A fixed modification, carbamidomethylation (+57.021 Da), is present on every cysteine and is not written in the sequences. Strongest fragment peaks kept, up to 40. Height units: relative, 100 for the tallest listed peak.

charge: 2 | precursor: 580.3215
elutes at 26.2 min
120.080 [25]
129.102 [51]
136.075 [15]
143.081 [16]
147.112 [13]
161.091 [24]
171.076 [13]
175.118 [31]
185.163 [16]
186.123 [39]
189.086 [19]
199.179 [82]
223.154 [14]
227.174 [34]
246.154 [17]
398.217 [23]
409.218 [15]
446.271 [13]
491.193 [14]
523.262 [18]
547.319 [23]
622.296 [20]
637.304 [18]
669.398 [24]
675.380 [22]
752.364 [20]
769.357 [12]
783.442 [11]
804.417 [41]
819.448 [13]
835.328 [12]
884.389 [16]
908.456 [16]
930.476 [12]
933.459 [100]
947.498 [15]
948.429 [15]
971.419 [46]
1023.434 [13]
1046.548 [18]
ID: LLEEQTGLTR (near certain, 99%)
Mods: none | Molecular formula: C49H86N14O18 | Monoisotopic mass: 1158.6245 Da | Precursor mass error: +3.4 ppm | Explained intensity: 38% | Bond coverage: 7 of 9 | Protein's organism: Caenorhabditis elegans | Precursor neutral mass: 1158.628 Da
Peak identities: 175.118 (y1) | 199.179 (a2) | 227.174 (b2) | 446.271 (y4) | 547.319 (y5) | 675.380 (y6) | 804.417 (y7) | 933.459 (y8) | 1046.548 (y9)

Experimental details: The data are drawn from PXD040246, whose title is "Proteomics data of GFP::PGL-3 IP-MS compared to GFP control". The sample under study is from Caenorhabditis elegans. Conditions of this sample: material: embryos; treatment: heat stress (26 °C); extract: GFP-Trap immunoprecipitation. enzyme=trypsin. The measurements used Orbitrap Exploris 480 as the mass spectrometer and HCD for fragmentation.